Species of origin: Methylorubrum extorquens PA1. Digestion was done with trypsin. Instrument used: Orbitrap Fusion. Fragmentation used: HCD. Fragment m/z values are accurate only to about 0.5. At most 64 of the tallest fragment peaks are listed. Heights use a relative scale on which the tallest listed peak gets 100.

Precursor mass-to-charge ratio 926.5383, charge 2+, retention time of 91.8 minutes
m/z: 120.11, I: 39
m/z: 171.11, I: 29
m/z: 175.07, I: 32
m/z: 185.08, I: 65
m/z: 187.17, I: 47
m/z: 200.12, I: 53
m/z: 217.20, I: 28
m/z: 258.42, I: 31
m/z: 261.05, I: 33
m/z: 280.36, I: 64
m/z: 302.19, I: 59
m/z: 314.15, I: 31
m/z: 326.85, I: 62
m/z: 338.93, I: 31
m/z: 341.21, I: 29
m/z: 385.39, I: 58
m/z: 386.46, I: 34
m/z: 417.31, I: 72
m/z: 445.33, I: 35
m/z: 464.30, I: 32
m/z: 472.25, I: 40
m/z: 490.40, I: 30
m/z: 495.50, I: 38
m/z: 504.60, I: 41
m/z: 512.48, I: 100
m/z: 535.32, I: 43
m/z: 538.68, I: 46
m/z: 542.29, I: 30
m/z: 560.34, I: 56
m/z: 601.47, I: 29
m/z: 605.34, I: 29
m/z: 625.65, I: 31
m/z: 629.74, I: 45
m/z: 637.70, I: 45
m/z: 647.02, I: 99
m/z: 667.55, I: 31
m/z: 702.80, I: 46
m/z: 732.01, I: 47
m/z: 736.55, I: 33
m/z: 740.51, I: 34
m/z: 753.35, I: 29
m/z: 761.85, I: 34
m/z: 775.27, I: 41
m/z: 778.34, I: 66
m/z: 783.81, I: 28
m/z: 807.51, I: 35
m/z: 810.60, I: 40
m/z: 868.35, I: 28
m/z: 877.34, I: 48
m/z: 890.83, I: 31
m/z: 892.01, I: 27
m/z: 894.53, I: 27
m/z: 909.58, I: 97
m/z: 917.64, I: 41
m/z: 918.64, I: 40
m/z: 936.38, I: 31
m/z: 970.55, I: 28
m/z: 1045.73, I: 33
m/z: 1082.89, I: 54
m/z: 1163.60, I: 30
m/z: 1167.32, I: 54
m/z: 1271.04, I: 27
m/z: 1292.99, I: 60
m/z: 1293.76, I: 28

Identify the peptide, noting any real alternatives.
* PSIFDPITLGALKLPNR [99%]

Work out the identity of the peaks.
120.11 = imm F, 175.07 = y(1), 185.08 = b(2), 280.36 = b(3)-18, 445.33 = b(4), 542.29 = b(5)-18, 560.34 = b(5), 647.02 = y(12)^2, 740.51 = y(6), 778.34 = y(14)^2, 868.35 = y(8), 917.64 = p-18^2, 1082.89 = y(10), 1292.99 = y(12)

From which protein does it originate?
Alkene reductase (KEC54_11700, A0A2N9AT55), residues 2 to 18; it is shared, with other genes numbering 1.

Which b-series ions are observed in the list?
b2, b4 and b5.

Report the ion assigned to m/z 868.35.
It is y(8) at m/z 868.35: the last 8 residues (GALKLPNR), charge 1+.

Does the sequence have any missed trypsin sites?
Yes: after K13 (1 in all).